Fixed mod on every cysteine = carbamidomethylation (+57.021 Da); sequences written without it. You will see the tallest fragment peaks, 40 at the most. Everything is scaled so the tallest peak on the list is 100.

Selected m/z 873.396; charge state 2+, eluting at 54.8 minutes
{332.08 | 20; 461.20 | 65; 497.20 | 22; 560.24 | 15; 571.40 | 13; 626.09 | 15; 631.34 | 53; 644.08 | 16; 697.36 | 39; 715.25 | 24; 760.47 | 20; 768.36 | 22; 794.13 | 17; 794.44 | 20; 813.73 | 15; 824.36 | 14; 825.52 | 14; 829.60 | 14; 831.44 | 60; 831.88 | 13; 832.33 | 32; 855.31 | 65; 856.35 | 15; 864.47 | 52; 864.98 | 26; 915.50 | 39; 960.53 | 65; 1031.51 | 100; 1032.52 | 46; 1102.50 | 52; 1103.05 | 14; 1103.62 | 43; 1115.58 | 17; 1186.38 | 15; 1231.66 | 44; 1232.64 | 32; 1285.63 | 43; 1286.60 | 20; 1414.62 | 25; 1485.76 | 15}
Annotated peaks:
ion	m/z
y4	332.08
y5	461.20
b8-H2O	497.20
y6	560.24
b9-H2O	626.09
y7	631.34
b9	644.08
b10-H2O	697.36
b10	715.25
y8	760.47
b11-H2O	768.36
y19²⁺	794.44
y9	831.44
parent-H2O²⁺	864.47
b12	915.50
y10	960.53
y11	1031.51
y11 isotope	1032.52
y12	1102.50
b14	1115.58
b15	1186.38
y13	1231.66
y13 isotope	1232.64
b16	1285.63
b16 isotope	1286.60
b17	1414.62
b18	1485.76
Likeliest peptide: ASGGGGGAEAAEAEAVEAGGK
Reliability: 0.99
Mods: none; Intensity explained: 76%; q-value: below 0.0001; Organism: Prymnesium parvum; Order taken from the database: A1-S2, G3-A8, G19-K21

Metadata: The sample originates from Prymnesium parvum. Sample details: strain: 12B1; material: lyophilized cell pellet; extract: tryptic peptides (urea/SDS lysate). Digestion protease: trypsin. Setup: Orbitrap Fusion, CID. Expect fragment mass errors of up to 0.5 m/z.